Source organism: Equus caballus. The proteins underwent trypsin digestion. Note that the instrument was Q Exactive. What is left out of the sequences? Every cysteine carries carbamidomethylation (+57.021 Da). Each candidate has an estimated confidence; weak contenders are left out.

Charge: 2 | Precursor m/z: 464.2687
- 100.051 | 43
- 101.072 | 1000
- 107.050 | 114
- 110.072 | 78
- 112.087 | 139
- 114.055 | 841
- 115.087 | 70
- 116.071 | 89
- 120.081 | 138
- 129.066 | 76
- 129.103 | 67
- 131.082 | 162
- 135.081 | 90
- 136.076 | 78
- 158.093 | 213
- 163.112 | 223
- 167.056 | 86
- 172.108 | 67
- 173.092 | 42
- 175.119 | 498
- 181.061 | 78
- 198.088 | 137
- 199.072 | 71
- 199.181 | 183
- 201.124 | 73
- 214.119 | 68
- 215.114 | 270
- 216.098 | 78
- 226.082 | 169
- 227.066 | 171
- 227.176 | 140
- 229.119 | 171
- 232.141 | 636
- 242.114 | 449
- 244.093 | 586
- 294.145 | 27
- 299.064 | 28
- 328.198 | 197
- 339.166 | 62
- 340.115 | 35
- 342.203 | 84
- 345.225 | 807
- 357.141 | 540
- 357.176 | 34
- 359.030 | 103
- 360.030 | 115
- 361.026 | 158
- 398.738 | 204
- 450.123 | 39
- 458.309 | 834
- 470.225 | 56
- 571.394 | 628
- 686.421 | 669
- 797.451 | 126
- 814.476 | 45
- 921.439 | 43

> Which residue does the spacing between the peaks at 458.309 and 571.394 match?
The match is leucine or isoleucine (L/I): gap 113.085, residue mass 113.084.

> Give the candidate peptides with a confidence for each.
[+42.0106]-AQDLILGR, probability 99%

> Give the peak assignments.
175.119 y(1); 232.141 y(2); 345.225 y(3); 458.309 y(4); 571.394 y(5); 686.421 y(6); 814.476 y(7); 114.055 b(1); 242.114 b(2); 357.141 b(3); 470.225 b(4); 158.093 y(1)-NH3; 215.114 y(2)-NH3; 328.198 y(3)-NH3; 797.451 y(7)-NH3; 398.738 y(7)-H2O(2+); 340.115 b(3)-NH3; 214.119 a(2); 199.181 internal LI-CO; 201.124 internal DL-CO; 216.098 internal QD-CO; 227.176 internal LI; 229.119 internal DL; 244.093 internal QD; 342.203 internal DLI; 357.176 internal QDL; 101.072 immonium Q; 112.087 immonium R-NH3